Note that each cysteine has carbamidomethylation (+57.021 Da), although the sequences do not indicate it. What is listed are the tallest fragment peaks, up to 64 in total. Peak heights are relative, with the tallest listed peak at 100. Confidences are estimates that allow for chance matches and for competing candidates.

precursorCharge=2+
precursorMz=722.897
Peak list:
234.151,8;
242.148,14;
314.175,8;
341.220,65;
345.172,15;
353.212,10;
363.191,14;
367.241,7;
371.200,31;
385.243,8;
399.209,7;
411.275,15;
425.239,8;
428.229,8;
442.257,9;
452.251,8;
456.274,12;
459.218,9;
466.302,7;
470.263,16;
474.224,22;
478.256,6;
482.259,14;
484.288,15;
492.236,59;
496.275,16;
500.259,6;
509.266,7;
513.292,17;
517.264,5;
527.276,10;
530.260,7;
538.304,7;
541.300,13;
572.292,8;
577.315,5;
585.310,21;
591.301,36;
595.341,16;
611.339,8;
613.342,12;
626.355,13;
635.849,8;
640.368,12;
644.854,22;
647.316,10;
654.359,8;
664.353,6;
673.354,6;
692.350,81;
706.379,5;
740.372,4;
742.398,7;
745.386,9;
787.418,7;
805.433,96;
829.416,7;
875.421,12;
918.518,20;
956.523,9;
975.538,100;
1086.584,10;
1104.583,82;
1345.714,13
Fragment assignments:
b3: 341.220
y3: 363.191
int(GIIT): 385.243
b4-H2O: 452.251
b4: 470.263
y4-H2O: 474.224
y4: 492.236
y5: 591.301
y11-H2O²⁺: 635.849
b6: 640.368
y11²⁺: 644.854
y6: 692.350
y7-H2O: 787.418
y7: 805.433
y8: 918.518
y9: 975.538
y10-H2O: 1086.584
y10: 1104.583
y12: 1345.714
Ranking:
1. VGK(+56.03)EGIITVEESK (90%)
Mods: propionylation on K3; Formula: C63H109N15O23; Monoisotopic mass: 1443.7821 Da; Intensity explained: 60%; Bonds covered: 10 of 12; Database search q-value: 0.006; Observed mass: 1443.779 Da

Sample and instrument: The peptides come from proteins digested with trypsin.